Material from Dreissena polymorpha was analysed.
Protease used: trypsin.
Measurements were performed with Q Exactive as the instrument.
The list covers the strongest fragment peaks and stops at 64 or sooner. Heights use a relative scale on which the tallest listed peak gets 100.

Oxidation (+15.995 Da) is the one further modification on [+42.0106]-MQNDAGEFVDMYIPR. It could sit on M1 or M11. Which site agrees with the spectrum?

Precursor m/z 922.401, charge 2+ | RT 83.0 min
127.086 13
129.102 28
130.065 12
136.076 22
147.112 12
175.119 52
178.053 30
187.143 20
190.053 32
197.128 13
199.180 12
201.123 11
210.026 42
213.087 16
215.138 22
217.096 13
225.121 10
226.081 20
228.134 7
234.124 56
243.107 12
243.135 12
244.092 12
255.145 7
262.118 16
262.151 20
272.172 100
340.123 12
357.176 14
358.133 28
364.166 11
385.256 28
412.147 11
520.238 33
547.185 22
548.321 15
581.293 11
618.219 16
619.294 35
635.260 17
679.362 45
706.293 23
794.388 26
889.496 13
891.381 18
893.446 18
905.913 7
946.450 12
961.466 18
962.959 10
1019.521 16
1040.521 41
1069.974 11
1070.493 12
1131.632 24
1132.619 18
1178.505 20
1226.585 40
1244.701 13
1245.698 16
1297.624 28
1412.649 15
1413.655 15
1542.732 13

A modification at M1 accounts for y5 at 679.362, y8 at 1040.521 and y10 at 1226.585, whereas one at M11 does not. The site is M1: [+42.0106]-M[+15.9949]QNDAGEFVDMYIPR.

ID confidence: almost certain
What each peak is: 175.119 (y1 +R), 272.172 (y2 +P), 385.256 (y3 +I), 548.321 (y4 +Y), 679.362 (y5 +M), 794.388 (y6 +D), 893.446 (y7 +V), 1040.521 (y8 +F), 1226.585 (y10 +GE), 1297.624 (y11 +A), 1412.649 (y12 +D), 190.053 (b1 +[+42.0106]-M[+15.9949]), 547.185 (b4 +QND), 618.219 (b5 +A), 255.145 (y2-NH3), 244.092 (internal DAG), 358.133 (internal QND), 136.076 (immonium Y), 1413.655 (y12 M+1)